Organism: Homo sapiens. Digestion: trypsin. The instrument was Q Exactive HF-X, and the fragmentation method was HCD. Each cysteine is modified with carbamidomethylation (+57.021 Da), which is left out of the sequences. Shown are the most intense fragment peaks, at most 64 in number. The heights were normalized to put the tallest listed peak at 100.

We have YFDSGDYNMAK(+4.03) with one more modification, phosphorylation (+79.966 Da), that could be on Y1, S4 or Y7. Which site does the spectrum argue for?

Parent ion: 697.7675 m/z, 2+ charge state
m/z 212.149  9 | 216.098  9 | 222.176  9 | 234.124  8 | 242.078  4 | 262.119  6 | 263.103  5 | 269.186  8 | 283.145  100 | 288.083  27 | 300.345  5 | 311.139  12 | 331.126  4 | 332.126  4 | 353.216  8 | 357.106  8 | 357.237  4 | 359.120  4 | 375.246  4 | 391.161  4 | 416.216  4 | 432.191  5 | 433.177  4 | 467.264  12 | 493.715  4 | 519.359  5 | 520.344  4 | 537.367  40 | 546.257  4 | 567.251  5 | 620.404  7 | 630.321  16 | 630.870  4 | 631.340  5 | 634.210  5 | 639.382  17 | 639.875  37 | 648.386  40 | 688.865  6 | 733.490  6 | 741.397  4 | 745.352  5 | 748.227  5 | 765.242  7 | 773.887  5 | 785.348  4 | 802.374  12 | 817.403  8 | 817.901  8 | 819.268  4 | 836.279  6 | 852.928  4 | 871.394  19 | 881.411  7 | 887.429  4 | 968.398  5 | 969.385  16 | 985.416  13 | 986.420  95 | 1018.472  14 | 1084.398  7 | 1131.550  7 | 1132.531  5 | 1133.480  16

The signal assigned to b2 at 311.139, y8 at 969.385 and y9 at 1084.398 is compatible with S4 and not with Y1. Ion evidence (y5 at 630.321, y6 at 745.352 and y7 at 802.374) fits S4, not Y7. S4 carries the modification: YFDS(+79.97)GDYNMAK(+4.03).

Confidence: very high
Matched peaks: y2 at 222.176, int FD at 263.103, a2 at 283.145, b2 at 311.139, y3 at 353.216, y4 at 467.264, y9-H3PO4²⁺ at 493.715, y10-H3PO4²⁺ at 567.251, y5 at 630.321, y6 at 745.352, y7-NH3 at 785.348, y7 at 802.374, y8-H3PO4 at 871.394, y8 at 969.385, y9-H3PO4 at 986.420, y9 at 1084.398, y10-H3PO4 at 1133.480